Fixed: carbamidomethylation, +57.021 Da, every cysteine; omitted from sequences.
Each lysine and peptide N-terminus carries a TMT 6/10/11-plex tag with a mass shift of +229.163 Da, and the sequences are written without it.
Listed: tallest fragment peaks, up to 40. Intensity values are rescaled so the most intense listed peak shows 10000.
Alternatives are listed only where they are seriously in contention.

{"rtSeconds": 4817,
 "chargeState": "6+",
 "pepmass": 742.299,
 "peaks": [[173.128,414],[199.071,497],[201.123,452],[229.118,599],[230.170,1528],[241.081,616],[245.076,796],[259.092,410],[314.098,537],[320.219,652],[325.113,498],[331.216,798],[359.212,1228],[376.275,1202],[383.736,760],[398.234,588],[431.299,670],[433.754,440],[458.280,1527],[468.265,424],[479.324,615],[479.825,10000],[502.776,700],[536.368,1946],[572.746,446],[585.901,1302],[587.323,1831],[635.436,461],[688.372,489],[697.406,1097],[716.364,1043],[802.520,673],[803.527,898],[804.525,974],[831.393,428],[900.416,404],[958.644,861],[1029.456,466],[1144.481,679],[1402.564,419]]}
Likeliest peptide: EVEEDS(+79.97)EDEEMS(+79.97)EDEEDDS(+79.97)S(+79.97)GEEVVIPQKK
Probability: 98%
Modified residues: phosphorylation on S6, phosphorylation on S12, phosphorylation on S19 and phosphorylation on S20 | Chemical formula: C161[13C]12H277N36[15N]3O86P4S | Protein's organism: Homo sapiens | Neutral mass: 4447.750 Da
Fragment annotation:
479.825 → y4++
536.368 → y5++
587.323 → b3
230.170 → whole tag
458.280 → b2
585.901 → y6++
359.212 → b1
376.275 → y1
716.364 → b4
958.644 → y4
331.216 → a1
245.076 → int. ED
1144.481 → b8-H3PO4
431.299 → y3++
320.219 → y4+++
241.081 → int. EE-H2O
229.118 → int. VE
688.372 → a4
1029.456 → b7-H3PO4
635.436 → y7++
201.123 → int. VE-CO
831.393 → b5
1402.564 → b10-H3PO4
259.092 → int. EE
900.416 → b6-H3PO4

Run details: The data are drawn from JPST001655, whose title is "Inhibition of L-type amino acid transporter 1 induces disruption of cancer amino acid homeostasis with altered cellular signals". Species sampled: Homo sapiens. Experimental condition: material: biliary tract cancer cells; strain: KKU-100; time: 15 min; extract: Fe(III)-IMAC phosphopeptide enrichment. Proteolysis: trypsin. The instrument was Q Exactive.